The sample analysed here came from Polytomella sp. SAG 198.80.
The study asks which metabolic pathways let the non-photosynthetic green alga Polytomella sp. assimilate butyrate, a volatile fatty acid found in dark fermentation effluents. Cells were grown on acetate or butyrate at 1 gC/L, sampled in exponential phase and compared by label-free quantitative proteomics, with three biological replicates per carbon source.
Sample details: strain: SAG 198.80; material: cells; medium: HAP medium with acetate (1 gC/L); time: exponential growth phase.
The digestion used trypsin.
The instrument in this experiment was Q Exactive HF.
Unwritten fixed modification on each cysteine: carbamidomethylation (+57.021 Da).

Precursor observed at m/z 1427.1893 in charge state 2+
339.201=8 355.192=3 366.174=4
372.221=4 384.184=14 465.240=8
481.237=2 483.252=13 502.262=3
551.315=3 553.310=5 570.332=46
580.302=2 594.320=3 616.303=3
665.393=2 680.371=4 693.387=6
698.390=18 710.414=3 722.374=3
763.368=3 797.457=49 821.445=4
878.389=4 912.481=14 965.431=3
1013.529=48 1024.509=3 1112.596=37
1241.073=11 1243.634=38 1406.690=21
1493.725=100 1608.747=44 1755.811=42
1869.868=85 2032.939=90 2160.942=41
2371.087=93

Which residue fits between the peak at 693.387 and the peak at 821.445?
Delta = 128.058; match: glutamine (Q) (residue mass 128.059).

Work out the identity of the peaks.
  1493.725 y13
  2032.939 y17
  1869.868 y16
  797.457 y7
  1013.529 y9
  570.332 y5
  1608.747 y14
  1755.811 y15
  1243.634 y11
  1112.596 y10
  1406.690 y12
  698.390 y6
  912.481 y8
  384.184 internal PASQ
  483.252 b5
  1241.073 y21-H2O++
  339.201 internal QPI
  465.240 b5-H2O
  693.387 b7
  553.310 y5-NH3
  821.445 b8
  502.262 internal PIQY
  355.192 b4
  763.368 internal PIQYNF
  594.320 internal PASQPI
  616.303 internal PIQYN
  580.302 b6
  481.237 internal PASQP
  665.393 a7

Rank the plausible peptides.
#1 VPASQPIQYNFDSYMVTDVQPGQLR [0.99]

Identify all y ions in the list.
y5, y6, y7, y8, y9, y10, y11, y12, y13, y14, y15, y16 and y17.

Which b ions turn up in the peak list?
b4, b5, b6, b7 and b8.